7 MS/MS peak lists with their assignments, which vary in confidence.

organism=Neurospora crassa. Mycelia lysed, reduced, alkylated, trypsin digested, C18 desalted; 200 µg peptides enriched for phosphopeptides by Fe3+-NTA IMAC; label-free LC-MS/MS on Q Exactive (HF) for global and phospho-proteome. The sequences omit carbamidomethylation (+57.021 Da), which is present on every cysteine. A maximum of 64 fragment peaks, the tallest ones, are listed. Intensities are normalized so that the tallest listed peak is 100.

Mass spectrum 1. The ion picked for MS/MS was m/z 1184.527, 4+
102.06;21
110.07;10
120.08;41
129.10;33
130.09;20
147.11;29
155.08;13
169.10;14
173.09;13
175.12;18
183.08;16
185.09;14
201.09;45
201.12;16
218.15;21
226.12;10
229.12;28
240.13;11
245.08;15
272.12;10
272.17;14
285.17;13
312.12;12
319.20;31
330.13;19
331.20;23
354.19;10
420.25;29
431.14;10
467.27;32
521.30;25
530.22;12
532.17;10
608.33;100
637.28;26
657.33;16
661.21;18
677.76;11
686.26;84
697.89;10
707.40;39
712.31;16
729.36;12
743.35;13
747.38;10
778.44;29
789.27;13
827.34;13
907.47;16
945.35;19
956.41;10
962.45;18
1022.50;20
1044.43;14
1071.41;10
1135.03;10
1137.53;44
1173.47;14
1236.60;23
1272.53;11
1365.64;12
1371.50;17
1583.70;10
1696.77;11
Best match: RQS(+79.97)IFDEDGNEIVLPCCNEQGVVEVEAEAEVDDEAVSTTTAK at M+2
Estimated confidence: highly likely
PTMs: phosphorylation on S3 | Theoretical neutral mass: 4732.0681 Da | Bonds covered: 20 of 41
Interpreted peaks:
102.06;21 Imm-E
110.07;10 ?
120.08;41 Imm-F
129.10;33 y1-H2O
130.09;20 y1-NH3
147.11;29 y1
155.08;13 internal TA-H2O
169.10;14 ?
173.09;13 internal TA
175.12;18 ?
183.08;16 internal EA-H2O
185.09;14 ?
201.09;45 internal EA
201.12;16 y2-NH3
218.15;21 y2
226.12;10 ?
229.12;28 internal VE
240.13;11 ?
245.08;15 internal DE
272.12;10 internal AEA
272.17;14 ?
285.17;13 b2
312.12;12 internal EAE-H2O
319.20;31 y3
330.13;19 internal EAE
331.20;23 ?
354.19;10 ?
420.25;29 y4
431.14;10 internal DDEA
467.27;32 b4-H3PO4
521.30;25 y5
530.22;12 ?
532.17;10 internal PCCN
608.33;100 y6
637.28;26 b11-H3PO4 2+
657.33;16 ?
661.21;18 internal PCCNE
677.76;11 b11-NH3 2+
686.26;84 b11 2+
697.89;10 ?
707.40;39 y7
712.31;16 b5
729.36;12 b6-H3PO4
743.35;13 b13-H3PO4 2+
747.38;10 ?
778.44;29 y8
789.27;13 internal PCCNEQ
827.34;13 b6
907.47;16 y9
945.35;19 ?
956.41;10 ?
962.45;18 ?
1022.50;20 y10
1044.43;14 ?
1071.41;10 b8
1135.03;10 ?
1137.53;44 y11
1173.47;14 ?
1236.60;23 y12
1272.53;11 ?
1365.64;12 y13
1371.50;17 b11
1583.70;10 b13
1696.77;11 b14

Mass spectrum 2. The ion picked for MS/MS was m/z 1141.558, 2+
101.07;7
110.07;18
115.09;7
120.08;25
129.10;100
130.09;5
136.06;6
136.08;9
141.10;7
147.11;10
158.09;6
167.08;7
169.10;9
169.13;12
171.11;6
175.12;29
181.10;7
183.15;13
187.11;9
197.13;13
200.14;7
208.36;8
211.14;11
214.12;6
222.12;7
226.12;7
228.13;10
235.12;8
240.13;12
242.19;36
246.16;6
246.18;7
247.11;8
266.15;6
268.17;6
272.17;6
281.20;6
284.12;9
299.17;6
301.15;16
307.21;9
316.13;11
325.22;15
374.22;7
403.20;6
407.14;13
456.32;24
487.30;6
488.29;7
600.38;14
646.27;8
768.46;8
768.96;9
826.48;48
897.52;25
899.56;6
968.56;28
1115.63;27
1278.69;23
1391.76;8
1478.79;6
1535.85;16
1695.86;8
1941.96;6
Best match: none found

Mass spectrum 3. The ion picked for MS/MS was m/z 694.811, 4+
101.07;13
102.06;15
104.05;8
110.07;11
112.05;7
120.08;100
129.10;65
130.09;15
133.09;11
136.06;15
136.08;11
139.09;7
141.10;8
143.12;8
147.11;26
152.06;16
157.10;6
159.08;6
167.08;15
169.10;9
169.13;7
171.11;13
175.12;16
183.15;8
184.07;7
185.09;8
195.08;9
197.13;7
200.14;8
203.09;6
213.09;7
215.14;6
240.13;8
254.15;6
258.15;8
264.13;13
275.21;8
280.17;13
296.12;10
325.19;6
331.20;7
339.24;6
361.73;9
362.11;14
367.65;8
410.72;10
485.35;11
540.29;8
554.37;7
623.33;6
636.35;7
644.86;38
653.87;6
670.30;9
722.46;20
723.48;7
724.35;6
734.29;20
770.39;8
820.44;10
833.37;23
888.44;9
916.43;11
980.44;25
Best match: unidentified

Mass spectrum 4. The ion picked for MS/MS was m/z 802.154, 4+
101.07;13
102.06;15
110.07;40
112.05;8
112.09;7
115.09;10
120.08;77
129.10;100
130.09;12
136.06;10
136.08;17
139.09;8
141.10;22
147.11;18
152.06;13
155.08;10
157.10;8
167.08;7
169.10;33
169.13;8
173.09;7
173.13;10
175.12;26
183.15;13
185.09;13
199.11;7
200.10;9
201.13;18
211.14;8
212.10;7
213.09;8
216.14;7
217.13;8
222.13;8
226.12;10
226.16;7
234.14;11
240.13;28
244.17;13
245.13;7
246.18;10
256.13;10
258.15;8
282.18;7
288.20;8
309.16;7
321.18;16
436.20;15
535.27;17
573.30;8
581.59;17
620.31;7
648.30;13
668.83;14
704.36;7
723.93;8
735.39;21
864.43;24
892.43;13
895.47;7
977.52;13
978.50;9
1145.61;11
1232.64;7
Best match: none found

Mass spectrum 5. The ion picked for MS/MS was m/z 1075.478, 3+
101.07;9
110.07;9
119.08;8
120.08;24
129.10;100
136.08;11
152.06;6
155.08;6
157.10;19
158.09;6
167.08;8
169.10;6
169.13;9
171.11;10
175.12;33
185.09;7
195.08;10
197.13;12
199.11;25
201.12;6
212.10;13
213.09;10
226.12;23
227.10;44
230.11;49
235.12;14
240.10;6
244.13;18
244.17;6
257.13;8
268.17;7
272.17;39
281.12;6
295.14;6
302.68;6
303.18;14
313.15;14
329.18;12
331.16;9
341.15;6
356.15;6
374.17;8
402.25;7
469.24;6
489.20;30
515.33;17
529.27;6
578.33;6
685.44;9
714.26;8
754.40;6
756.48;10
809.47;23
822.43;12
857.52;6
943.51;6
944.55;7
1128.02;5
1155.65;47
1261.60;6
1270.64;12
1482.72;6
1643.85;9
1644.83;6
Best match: no peptide assigned

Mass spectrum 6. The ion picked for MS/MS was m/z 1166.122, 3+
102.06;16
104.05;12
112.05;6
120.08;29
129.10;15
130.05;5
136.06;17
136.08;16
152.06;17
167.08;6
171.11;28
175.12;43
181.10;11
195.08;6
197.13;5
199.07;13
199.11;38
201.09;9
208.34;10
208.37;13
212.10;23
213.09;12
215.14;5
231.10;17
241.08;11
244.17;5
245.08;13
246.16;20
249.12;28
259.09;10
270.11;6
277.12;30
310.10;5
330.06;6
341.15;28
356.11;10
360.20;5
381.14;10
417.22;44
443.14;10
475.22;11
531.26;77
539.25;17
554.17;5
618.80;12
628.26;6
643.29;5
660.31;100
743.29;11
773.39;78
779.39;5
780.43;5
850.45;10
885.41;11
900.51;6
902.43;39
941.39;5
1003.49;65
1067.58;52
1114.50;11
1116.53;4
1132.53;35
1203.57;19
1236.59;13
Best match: no reliable match

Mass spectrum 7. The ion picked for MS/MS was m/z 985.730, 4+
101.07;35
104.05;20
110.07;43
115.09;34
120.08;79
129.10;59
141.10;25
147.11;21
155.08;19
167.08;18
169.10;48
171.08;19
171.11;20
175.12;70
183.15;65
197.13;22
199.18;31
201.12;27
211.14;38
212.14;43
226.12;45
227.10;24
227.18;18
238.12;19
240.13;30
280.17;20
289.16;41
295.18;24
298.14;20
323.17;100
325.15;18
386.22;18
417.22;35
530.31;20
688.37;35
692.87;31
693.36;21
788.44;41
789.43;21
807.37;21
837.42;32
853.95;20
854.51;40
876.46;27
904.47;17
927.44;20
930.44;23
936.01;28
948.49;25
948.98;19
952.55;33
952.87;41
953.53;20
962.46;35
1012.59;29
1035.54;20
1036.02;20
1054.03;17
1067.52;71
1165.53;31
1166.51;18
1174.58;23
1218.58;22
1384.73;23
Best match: none found